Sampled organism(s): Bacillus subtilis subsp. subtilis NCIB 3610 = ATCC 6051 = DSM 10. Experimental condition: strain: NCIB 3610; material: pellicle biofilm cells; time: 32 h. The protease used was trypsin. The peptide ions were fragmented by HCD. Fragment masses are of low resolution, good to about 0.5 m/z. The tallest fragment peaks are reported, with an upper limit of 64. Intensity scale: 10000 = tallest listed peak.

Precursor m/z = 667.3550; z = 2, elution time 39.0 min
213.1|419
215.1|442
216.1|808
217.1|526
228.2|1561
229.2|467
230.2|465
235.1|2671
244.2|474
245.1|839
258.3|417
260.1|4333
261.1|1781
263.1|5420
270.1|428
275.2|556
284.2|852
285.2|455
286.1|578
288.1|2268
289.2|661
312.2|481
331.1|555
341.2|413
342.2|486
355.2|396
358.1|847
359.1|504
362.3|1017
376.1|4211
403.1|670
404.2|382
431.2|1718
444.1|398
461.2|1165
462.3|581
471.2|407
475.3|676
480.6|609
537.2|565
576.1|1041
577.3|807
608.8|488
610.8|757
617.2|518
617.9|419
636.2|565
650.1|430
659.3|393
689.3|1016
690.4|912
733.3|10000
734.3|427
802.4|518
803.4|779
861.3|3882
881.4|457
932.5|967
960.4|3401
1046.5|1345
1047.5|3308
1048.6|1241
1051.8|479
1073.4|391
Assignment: TWDELIDVSKK - 99%
Modified residues: none
Chemical formula: C60H96N14O20
Calculated mass: 1332.6925 Da
Precursor error: +2.2 ppm
Explained intensity: 19%
Bonds covered: 8 of 10
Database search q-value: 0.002
Protein's organism: Bacillus subtilis
Labelled peaks:
260.1  a2
270.1  b2-18
275.2  y2
288.1  b2
362.3  y3
403.1  b3
444.1  y4-17
461.2  y4
576.1  y5
689.3  y6
802.4  y7
1046.5  y9